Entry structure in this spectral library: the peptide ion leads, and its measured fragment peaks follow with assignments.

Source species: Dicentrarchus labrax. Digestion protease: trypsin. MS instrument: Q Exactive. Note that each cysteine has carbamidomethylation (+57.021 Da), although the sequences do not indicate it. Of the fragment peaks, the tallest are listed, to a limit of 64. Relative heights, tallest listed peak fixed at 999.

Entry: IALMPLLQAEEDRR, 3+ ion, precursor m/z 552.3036
120.081 116
143.118 66
157.133 416 a2
169.133 152
171.113 48
175.119 360 y1
183.149 216 int(PL-CO)
185.128 697 b2
185.165 57
199.180 448 int(LL-CO)
209.140 67
211.144 209 int(PL)
215.139 63
217.137 112 int(LM-CO)
227.175 391 int(LL)
229.118 44
237.134 97
245.131 48 int(LM)
253.191 89
274.187 45
298.212 262 b3
313.209 76 y2-H2O
314.193 46 y2-NH3
318.192 58
324.228 69 int(PLL)
326.244 49
331.220 385 y2
336.203 78
342.184 60 int(LMP)
373.255 139
379.209 49
452.286 53 int(PLLQ)
483.271 62
488.282 92
492.292 45
508.759 110 y8²⁺
540.293 61
557.319 87
565.301 77 y9²⁺
601.366 44
605.315 120 y10-NH3²⁺
606.336 65
613.827 999 y10²⁺
648.371 46
658.387 331
668.350 366
679.347 296 y11²⁺
707.382 194
735.889 432 y12²⁺
739.424 47
749.419 65
758.341 54 y6-NH3
767.419 190
771.408 405 y13²⁺
778.419 402
787.429 349
877.487 626
886.403 73 y7-NH3
886.498 171
896.431 94
990.570 69
999.485 78 y8-NH3
1070.551 48
1209.623 47 y10-NH3
Estimated probability: 99%

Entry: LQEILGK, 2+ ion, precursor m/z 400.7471
56.050 17
60.045 29
69.071 26
70.030 21
70.066 90
72.081 129
74.061 25
84.045 50 imm. E-H2O
84.081 87 imm. K-NH3
86.097 999 imm. L/I
87.056 20
88.040 31
92.482 16
101.071 29 imm. Q
102.055 19 imm. E
110.072 99
112.087 11
120.081 43
129.102 106 y1-H2O
130.086 38 y1-NH3
131.118 112
136.076 49
143.118 19
147.113 56 y1
157.133 24
158.092 13
173.128 19
175.119 100
183.113 19
185.128 19
186.123 33 y2-H2O
187.107 11 y2-NH3
187.144 11
197.128 12
199.180 58 int(IL-CO)
200.139 69
201.123 29
204.134 118 y2
208.097 21
214.118 10
215.139 29 int(EI-CO)
225.123 27 b2-NH3
227.175 12 int(IL)
228.134 22
242.150 38 b2
243.133 26 int(EI)
249.160 11
258.108 21 int(QE)
288.202 33
317.218 93 y3
331.209 14
335.200 12 y6-H2O²⁺
345.224 10
354.166 13 b3-NH3
371.193 25 b3
430.302 30 y4
451.265 15
459.267 31
541.340 16 y5-H2O
559.343 39 y5
572.350 25
575.277 42
670.376 28 y6-NH3
687.402 12 y6
Estimated probability: 98%

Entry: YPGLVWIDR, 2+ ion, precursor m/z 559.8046
84.045 109
84.081 110
86.097 999 imm. L/I
101.071 70
102.055 71
110.072 280
115.087 86
120.081 312
129.102 100
130.086 51
133.043 78
136.076 401 imm. Y
141.102 184
147.113 106
155.082 111
159.092 116 imm. W
169.097 239
171.113 49
173.128 81
175.119 249 y1
177.102 61
183.113 91
183.149 72
185.107 56
185.165 44
197.128 58
200.139 86
201.123 211
205.097 49
211.108 41
215.139 52
221.128 63
226.119 84
228.134 81
229.118 171
233.128 60 a2
243.134 117
268.165 98 int(PGL)
283.144 171
298.192 95
307.143 76
311.138 49
318.144 48 b3
342.202 45
386.214 57
387.270 43
403.231 55 y3
471.244 66
478.272 43 y8²⁺
527.266 45
533.283 69
534.339 65
545.276 55
589.310 146 y4
621.370 128
646.365 71
688.375 107 y5
769.394 55
781.398 52
809.428 80
836.391 69
858.485 113 y7
882.447 50
916.466 59
Estimated probability: 99%

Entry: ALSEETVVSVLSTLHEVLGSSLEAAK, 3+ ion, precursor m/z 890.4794
185.129 748 b2
186.124 234
189.087 252 int(ST)
199.071 235 int(SE-H2O)
201.124 409 y2-NH3
213.087 157
217.082 732 int(SE)
218.150 326 y2
221.095 228
226.119 449
233.129 296
254.151 322 b3-H2O
261.123 229
268.165 219
272.161 248 b3
289.187 469 y3
328.115 173 int(SEE-H2O)
339.203 379
346.125 382 int(SEE)
369.214 156
383.192 267 b4-H2O
390.166 796
418.230 202 y4
429.161 380
441.198 159
447.172 156 int(SEET)
528.231 382
537.234 291
552.315 240
581.329 290
613.283 149 b6-H2O
618.344 163 y6
665.400 227
668.277 144
705.378 209 y7
712.351 203 b7-H2O
757.323 311
762.399 813 y8
771.412 175 y15²⁺
791.466 195
792.470 238
794.436 165
827.954 246 y16²⁺
875.483 730 y9
921.005 675 y18²⁺
966.526 220
970.539 663 y19²⁺
974.554 495 y10
1004.579 143
1005.579 174
1020.070 220 y20²⁺
1020.576 404 y20²⁺ iso1
1065.593 219
1070.597 374 y21²⁺
1103.598 510 y11
1135.115 159 y22²⁺
1240.655 999 y12
1344.653 165
1353.740 292 y13
1454.785 276 y14
1541.817 489 y15
1569.772 252
1654.902 295 y16
1842.003 187
Estimated probability: 99%